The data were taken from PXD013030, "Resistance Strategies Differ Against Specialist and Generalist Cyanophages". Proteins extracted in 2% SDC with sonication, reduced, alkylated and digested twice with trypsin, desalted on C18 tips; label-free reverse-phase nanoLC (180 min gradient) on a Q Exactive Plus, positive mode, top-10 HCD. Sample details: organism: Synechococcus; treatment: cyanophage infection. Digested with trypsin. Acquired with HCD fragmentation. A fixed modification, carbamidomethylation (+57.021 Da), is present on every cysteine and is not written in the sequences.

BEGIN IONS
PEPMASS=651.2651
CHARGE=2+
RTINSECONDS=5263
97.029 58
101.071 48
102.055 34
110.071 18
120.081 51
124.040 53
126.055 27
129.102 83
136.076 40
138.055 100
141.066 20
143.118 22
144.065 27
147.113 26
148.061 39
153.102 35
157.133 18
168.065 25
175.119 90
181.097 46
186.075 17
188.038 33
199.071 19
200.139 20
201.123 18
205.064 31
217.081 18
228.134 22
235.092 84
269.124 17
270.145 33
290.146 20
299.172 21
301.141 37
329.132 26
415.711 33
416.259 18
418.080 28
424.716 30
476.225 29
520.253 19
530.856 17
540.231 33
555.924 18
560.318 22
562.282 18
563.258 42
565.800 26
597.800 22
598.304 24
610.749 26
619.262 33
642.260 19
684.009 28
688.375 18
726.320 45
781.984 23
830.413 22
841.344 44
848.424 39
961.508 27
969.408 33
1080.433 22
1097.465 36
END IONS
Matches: {"GM[+15.9949]QQDYSWDR": 0.99}
Modified residues: oxidation on M2 | Elemental formula: C54H76N16O20S | Matched intensity: 29% | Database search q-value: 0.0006 | Neutral mass: 1300.516 Da | Residues the ladder does not order: G1-M2
Peak labels:
* 175.119 = y1
* 290.146 = y2
* 476.225 = y3
* 563.258 = y4
* 726.320 = y5
* 841.344 = y6
* 969.408 = y7
* 1097.465 = y8
* 205.064 = b2
* 1080.433 = y8-NH3
* 540.231 = y8-H2O^2
* 141.066 = b2-CH4SO
* 269.124 = b3-CH4SO
* 619.262 = parent-CH4SO^2
* 642.260 = parent-H2O^2
* 101.071 = immonium Q
* 136.076 = immonium Y